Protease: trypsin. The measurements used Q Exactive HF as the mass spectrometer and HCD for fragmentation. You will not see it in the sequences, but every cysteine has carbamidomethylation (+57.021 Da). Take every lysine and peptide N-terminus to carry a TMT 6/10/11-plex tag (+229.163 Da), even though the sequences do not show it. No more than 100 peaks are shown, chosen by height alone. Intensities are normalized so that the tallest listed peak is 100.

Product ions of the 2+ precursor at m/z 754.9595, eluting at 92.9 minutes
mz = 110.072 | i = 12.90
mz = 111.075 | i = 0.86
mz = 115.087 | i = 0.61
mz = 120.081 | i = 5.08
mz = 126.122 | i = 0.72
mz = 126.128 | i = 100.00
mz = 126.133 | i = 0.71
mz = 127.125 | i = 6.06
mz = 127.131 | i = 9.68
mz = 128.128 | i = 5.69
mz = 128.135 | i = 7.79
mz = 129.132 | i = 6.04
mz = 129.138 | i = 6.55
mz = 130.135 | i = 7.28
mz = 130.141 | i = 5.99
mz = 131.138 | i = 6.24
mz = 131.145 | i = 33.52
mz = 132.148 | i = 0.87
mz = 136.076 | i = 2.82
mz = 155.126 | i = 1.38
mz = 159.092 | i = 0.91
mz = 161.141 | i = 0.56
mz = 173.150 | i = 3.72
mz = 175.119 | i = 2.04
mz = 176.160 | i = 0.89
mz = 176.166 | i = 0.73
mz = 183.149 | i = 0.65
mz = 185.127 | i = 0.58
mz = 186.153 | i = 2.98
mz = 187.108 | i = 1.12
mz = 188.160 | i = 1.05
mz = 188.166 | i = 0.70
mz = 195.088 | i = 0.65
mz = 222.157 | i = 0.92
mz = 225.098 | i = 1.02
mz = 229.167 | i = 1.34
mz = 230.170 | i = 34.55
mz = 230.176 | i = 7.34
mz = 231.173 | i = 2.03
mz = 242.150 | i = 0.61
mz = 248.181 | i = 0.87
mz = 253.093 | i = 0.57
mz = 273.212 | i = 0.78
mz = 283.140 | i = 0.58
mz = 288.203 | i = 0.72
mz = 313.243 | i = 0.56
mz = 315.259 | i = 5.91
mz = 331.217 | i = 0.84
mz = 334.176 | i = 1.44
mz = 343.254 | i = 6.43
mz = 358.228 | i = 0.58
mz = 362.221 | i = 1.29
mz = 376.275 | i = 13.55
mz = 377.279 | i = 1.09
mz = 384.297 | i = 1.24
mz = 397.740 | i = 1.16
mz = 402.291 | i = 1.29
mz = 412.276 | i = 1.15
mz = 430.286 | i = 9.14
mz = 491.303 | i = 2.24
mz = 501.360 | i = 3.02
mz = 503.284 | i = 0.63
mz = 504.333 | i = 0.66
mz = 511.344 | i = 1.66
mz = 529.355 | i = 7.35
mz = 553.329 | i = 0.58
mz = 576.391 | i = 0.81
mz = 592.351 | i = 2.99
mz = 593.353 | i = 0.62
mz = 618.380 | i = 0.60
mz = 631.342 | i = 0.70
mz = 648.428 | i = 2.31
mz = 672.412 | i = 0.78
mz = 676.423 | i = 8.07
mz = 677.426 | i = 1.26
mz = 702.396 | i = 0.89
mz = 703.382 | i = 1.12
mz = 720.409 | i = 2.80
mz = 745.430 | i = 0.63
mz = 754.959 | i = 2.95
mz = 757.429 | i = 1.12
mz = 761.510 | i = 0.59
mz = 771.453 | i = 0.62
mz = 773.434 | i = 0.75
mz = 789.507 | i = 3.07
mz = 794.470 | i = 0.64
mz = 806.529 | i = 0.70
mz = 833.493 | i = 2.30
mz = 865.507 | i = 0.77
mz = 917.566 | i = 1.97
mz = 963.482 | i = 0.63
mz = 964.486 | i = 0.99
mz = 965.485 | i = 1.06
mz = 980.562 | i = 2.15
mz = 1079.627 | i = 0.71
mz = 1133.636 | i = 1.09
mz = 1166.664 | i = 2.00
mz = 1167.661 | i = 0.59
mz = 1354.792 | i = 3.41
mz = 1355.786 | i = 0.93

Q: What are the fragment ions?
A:
y1 +K: 376.275
y2 +D: 491.303
y3 +T: 592.351
y4 +Q: 720.409
y5 +I: 833.493
y6 +F: 980.562
y7 +V: 1079.627
y8 +S: 1166.664
b1 +I: 343.254
b2 +S: 430.286
b3 +V: 529.355
b4 +F: 676.423
b5 +I: 789.507
b6 +Q: 917.566
b8 +TD: 1133.636
y4-H2O: 702.396
y4-NH3: 703.382
b2-H2O: 412.276
b3-H2O: 511.344
a1: 315.259
a2: 402.291
a3: 501.360
a4: 648.428
a5: 761.510
precursor 2+: 754.959
internal SV: 187.108
internal IQ: 242.150
internal SVF: 334.176
immonium F: 120.081
intact tag: 230.170
reporter: 126.122
reporter: 126.128
reporter: 126.133
reporter: 127.125
reporter: 127.131
reporter: 128.128
reporter: 128.135
reporter: 129.132
reporter: 129.138
reporter: 130.135
reporter: 130.141
reporter: 131.138
reporter: 131.145
reporter M+1: 132.148
intact tag M+1: 231.173
y1 M+1: 377.279
y3 M+1: 593.353
b4 M+1: 677.426
y8 M+1: 1167.661

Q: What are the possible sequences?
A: ISVFIQTDK
Conf.: 0.99
Competing matches: none